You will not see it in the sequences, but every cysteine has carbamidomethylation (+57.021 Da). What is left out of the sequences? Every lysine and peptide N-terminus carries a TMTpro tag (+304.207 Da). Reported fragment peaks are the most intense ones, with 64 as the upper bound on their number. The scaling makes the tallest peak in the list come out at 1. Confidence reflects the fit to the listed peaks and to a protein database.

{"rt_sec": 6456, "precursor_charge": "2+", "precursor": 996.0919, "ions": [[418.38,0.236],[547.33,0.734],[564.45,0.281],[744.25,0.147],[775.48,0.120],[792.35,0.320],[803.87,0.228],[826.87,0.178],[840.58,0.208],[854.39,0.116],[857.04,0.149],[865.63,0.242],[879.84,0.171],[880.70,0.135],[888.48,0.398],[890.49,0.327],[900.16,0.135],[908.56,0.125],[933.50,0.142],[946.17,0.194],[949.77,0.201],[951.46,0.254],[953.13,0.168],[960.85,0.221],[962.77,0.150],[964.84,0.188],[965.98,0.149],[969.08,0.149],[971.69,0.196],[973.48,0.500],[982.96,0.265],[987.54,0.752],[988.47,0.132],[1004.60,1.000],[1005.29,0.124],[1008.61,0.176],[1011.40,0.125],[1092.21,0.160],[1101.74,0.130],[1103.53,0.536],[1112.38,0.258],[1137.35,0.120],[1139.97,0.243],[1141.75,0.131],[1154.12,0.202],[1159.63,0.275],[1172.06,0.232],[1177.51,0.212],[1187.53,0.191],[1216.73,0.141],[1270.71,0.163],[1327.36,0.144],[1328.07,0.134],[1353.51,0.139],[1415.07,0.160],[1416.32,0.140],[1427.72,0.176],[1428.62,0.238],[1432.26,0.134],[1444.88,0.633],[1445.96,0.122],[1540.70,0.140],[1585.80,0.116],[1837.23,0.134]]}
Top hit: LEPMIVPDLDLK [confident]
Molecular formula: C79[13C]14H157N15[15N]4O25S | Cleavages seen: 8 of 11 | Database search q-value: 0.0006 | Protein: SEC23-interacting protein (SEC23IP, Q9Y6Y8) | Position in protein: 831-842 | Organism: Homo sapiens | Order taken from the database: P3-M4, P7-D8, L9-D10
Assignments:
- 418.38: b1
- 547.33: b2
- 564.45: y2
- 775.48: b4
- 792.35: y4
- 888.48: b5
- 890.49: y5-NH3
- 1004.60: y6
- 1103.53: y7
- 1216.73: y8
- 1427.72: b10
- 1444.88: y10
- 1445.96: y10 isotope
- 1540.70: b11

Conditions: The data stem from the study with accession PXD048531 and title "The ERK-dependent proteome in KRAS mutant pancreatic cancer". This sample is of Homo sapiens origin. Conditions of this sample: material: cultured cells; health: pancreatic ductal adenocarcinoma (KRAS mutant); extract: total peptides (global proteome); multiplexed conditions: SCH772984 1 uM vs vehicle (DMSO), 1 h and 24 h; fraction: 8. The proteins were cleaved with trypsin. Spectra were acquired by CID fragmentation; the instrument was Orbitrap Fusion Lumos. Low-resolution MS/MS; allow 0.5 m/z on fragment masses.